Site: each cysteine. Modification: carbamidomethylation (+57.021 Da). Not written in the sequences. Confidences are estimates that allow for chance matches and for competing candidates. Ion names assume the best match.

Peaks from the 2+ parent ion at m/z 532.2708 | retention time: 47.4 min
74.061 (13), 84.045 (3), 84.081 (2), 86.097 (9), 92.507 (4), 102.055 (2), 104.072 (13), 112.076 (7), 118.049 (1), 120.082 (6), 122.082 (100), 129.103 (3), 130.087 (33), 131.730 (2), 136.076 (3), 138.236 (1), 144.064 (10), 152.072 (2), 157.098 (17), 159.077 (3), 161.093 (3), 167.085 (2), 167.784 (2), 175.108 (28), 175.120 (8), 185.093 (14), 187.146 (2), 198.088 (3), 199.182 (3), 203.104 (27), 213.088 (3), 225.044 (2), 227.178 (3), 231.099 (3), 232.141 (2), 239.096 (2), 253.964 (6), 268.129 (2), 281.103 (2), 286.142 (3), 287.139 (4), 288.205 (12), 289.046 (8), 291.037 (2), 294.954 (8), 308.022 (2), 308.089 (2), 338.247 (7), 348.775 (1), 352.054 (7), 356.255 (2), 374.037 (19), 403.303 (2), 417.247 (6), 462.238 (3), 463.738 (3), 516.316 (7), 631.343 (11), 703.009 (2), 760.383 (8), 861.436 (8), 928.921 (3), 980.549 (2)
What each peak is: 175.120 y1+; 288.205 y2+; 417.247 y3+; 516.316 y4+; 631.343 y5+; 760.383 y6+; 861.436 y7+; 203.104 b2+; 185.093 b2-H2O+; 286.142 b3-H2O+; 74.061 a1+; 175.108 a2+; 84.045 E-H2O immonium; 86.097 L/I immonium; 102.055 E immonium
Putative peptide: TTTEDVEIR 99%
Modifications: none; Theoretical neutral mass: 1062.5193 Da; Explained intensity: 33%; Backbone bonds with an ion: 7 of 8; Measured neutral mass: 1062.527 Da; Stretches of unproven order: none

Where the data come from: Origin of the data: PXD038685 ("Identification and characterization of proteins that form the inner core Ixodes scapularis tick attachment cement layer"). The study covers Ixodes scapularis and Oryctolagus cuniculus. The study identifies proteins forming the inner core layer of Ixodes scapularis attachment cement, aiming to find targets whose disruption would prevent tick feeding. Cement was isolated by laser-capture microdissection from cryosections of rabbit skin biopsies at sites where adult female ticks had been attached for 6 h or 24 h, and proteins were identified by LC-MS/MS, with unfed tick mouthparts used for comparison. The sample: extract: urea protein extract, trypsin digest. The sample was digested using trypsin. MS/MS acquired on Q Exactive HF.